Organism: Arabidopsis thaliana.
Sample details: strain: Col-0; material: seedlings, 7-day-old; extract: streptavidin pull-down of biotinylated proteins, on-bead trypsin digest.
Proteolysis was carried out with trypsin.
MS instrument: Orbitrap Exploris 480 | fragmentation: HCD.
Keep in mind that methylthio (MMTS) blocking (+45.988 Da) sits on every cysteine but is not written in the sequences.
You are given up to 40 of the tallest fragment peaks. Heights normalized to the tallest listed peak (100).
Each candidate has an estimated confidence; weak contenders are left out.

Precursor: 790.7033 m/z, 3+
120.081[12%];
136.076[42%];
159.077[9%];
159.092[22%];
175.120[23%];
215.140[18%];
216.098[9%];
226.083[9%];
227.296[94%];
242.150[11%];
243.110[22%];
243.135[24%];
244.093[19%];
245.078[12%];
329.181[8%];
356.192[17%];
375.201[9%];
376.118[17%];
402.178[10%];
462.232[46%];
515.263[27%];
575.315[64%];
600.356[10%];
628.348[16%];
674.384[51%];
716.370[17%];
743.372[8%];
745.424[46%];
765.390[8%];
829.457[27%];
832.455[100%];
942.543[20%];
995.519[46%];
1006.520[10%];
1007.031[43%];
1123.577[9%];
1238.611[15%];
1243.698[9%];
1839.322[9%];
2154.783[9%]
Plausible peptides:
* WSQIIDEMEDQYSAVISAER - confident
Monoisotopic mass: 2369.0845 Da | Precursor mass error: +1.5 ppm | Explained intensity: 64% | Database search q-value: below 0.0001
Assigned peaks:
y8	832.455
y5	575.315
y6	674.384
y4	462.232
y9	995.519
y7	745.424
Y immonium	136.076
b4	515.263
y1	175.120
W immonium	159.092
internal-DQ	244.093
internal-DEM	376.118
b5	628.348
y11	1238.611
internal-DE	245.078
internal-QI	242.150
b3	402.178
a5	600.356
internal-SQ	216.098
y3	375.201
internal-SA	159.077
y10	1123.577
y6-17^2	329.181
b6	743.372